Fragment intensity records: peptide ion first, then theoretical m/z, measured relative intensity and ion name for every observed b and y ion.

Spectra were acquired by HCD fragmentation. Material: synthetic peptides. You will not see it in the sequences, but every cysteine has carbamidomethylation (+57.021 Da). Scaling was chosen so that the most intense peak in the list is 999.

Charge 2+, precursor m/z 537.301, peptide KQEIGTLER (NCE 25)
175.119 (int. 239) y1
257.161 (int. 210) b2
304.162 (int. 46) y2
344.703 (int. 37) y6++
386.203 (int. 166) b3
417.246 (int. 72) y3
450.245 (int. 5) b8++
473.254 (int. 305) y8++
499.287 (int. 159) b4
518.293 (int. 77) y4
556.309 (int. 28) b5
575.315 (int. 616) y5
657.357 (int. 18) b6
688.399 (int. 380) y6
770.441 (int. 22) b7
817.441 (int. 879) y7
899.483 (int. 73) b8
945.500 (int. 999) y8

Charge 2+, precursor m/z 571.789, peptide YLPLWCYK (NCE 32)
147.113 (int. 40) y1
277.155 (int. 173) b2
310.176 (int. 75) y2
374.207 (int. 14) b3
385.189 (int. 7) y5++
433.715 (int. 968) y6++
470.207 (int. 216) y3
490.257 (int. 12) y7++
656.286 (int. 661) y4
769.370 (int. 300) y5
866.423 (int. 999) y6
979.507 (int. 13) y7

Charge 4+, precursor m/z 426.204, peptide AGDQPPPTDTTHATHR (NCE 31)
129.066 (int. 104) b2
175.119 (int. 157) y1
244.093 (int. 331) b3
311.164 (int. 96) y5++
312.178 (int. 53) y2
361.688 (int. 31) y6++
372.151 (int. 425) b4
379.520 (int. 39) y10+++
411.871 (int. 84) y11+++
412.212 (int. 252) y7++
413.226 (int. 116) y3
444.221 (int. 75) y12+++
469.204 (int. 300) b5
469.726 (int. 191) y8++
484.263 (int. 277) y4
520.249 (int. 339) y9++
525.250 (int. 365) y14+++
566.257 (int. 39) b6
568.776 (int. 999) y10++
617.302 (int. 530) y11++
621.322 (int. 203) y5
665.829 (int. 126) y12++
722.369 (int. 110) y6
823.417 (int. 127) y7
938.444 (int. 99) y8
1039.492 (int. 83) y9
1136.544 (int. 58) y10

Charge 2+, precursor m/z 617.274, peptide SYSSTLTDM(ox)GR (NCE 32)
175.119 (int. 43) y1
232.140 (int. 77) y2
251.103 (int. 999) b2
298.129 (int. 6) y5++
338.135 (int. 283) b3
354.671 (int. 28) y6++
379.176 (int. 284) y3
405.195 (int. 27) y7++
425.167 (int. 10) b4
448.711 (int. 9) y8++
494.203 (int. 267) y4
526.214 (int. 15) b5
573.758 (int. 6) y10++
595.250 (int. 944) y5
639.298 (int. 11) b6
708.334 (int. 572) y6
809.382 (int. 408) y7
855.373 (int. 19) b8
896.414 (int. 428) y8
983.446 (int. 916) y9

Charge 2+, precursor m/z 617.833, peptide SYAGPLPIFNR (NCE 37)
175.119 (int. 125) y1
251.103 (int. 358) b2
289.162 (int. 34) y2
322.140 (int. 49) b3
323.687 (int. 107) y5++
379.161 (int. 10) b4
436.230 (int. 101) y3
549.314 (int. 71) y4
646.367 (int. 999) y5
759.451 (int. 79) y6
856.504 (int. 344) y7
913.525 (int. 446) y8
984.562 (int. 397) y9

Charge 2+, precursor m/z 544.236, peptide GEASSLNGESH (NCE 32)
156.077 (int. 272) y1
187.071 (int. 999) b2
243.109 (int. 420) y2
258.108 (int. 236) b3
328.654 (int. 16) y6++
345.140 (int. 54) b4
372.151 (int. 61) y3
415.686 (int. 11) y8++
429.173 (int. 331) y4
432.173 (int. 19) b5
451.204 (int. 14) y9++
543.216 (int. 535) y5
656.300 (int. 299) y6
659.299 (int. 16) b7
743.332 (int. 428) y7
830.364 (int. 455) y8
901.401 (int. 298) y9

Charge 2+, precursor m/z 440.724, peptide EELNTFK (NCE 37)
147.113 (int. 852) y1
259.092 (int. 103) b2
294.181 (int. 999) y2
395.229 (int. 615) y3
509.272 (int. 673) y4
622.356 (int. 389) y5
751.398 (int. 36) y6

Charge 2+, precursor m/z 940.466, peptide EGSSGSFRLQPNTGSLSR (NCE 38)
175.119 (int. 513) y1
187.071 (int. 80) b2
262.151 (int. 114) y2
274.103 (int. 25) b3
375.235 (int. 42) y3
519.289 (int. 102) y5
620.336 (int. 89) y6
688.376 (int. 37) y12++
734.379 (int. 34) y7
760.402 (int. 28) y14++
803.918 (int. 35) y15++
808.358 (int. 141) b8
831.432 (int. 999) y8
875.945 (int. 534) y17++
921.442 (int. 99) b9
959.490 (int. 300) y9
1049.501 (int. 400) b10
1072.575 (int. 312) y10
1260.597 (int. 43) b12
1505.698 (int. 34) b15

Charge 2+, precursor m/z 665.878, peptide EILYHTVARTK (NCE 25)
147.113 (int. 45) y1
243.134 (int. 503) b2
248.160 (int. 70) y2
338.211 (int. 106) y6++
356.218 (int. 466) b3
404.262 (int. 110) y3
406.741 (int. 326) y7++
475.299 (int. 225) y4
488.272 (int. 538) y8++
519.281 (int. 108) b4
542.301 (int. 88) b9++
544.814 (int. 950) y9++
574.367 (int. 231) y5
592.825 (int. 363) b10++
601.356 (int. 255) y10++
656.340 (int. 291) b5
675.415 (int. 758) y6
757.388 (int. 129) b6
812.474 (int. 999) y7
856.456 (int. 62) b7
927.493 (int. 48) b8
975.537 (int. 474) y8
1083.595 (int. 57) b9
1088.621 (int. 236) y9

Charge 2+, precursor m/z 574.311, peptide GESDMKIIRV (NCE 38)
187.071 (int. 676) b2
274.187 (int. 262) y2
387.271 (int. 459) y3
481.279 (int. 192) y8++
500.355 (int. 999) y4
628.450 (int. 698) y5
759.491 (int. 684) y6
874.518 (int. 315) y7
961.550 (int. 587) y8

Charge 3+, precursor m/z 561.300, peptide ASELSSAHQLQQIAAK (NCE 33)
147.113 (int. 600) y1
159.076 (int. 523) b2
218.150 (int. 306) y2
288.119 (int. 152) b3
289.187 (int. 251) y3
402.271 (int. 78) y4
518.799 (int. 288) y9++
554.317 (int. 195) y10++
597.833 (int. 144) y11++
641.349 (int. 999) y12++
658.388 (int. 213) y6
697.891 (int. 793) y13++
762.412 (int. 426) y14++
771.472 (int. 146) y7
805.928 (int. 181) y15++
899.531 (int. 169) y8
1024.506 (int. 105) b10
1036.590 (int. 112) y9

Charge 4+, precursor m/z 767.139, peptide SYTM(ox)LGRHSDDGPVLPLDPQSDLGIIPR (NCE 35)
175.119 (int. 987) y1
251.103 (int. 148) b2
272.172 (int. 728) y2
385.256 (int. 378) y3
427.184 (int. 112) b11+++
498.340 (int. 148) y4
548.311 (int. 357) y10++
555.361 (int. 999) y5
582.759 (int. 133) b10++
640.272 (int. 165) b11++
668.445 (int. 791) y6
668.783 (int. 954) b12++
669.291 (int. 550) b6
717.309 (int. 726) b13++
766.844 (int. 926) b14++
783.472 (int. 380) y7
823.386 (int. 424) b15++
870.504 (int. 892) y8
962.451 (int. 124) b8
964.480 (int. 134) b27+++
985.967 (int. 148) b18++
998.563 (int. 269) y9
1049.483 (int. 96) b9
1095.616 (int. 503) y10
1210.643 (int. 149) y11
1645.764 (int. 104) b15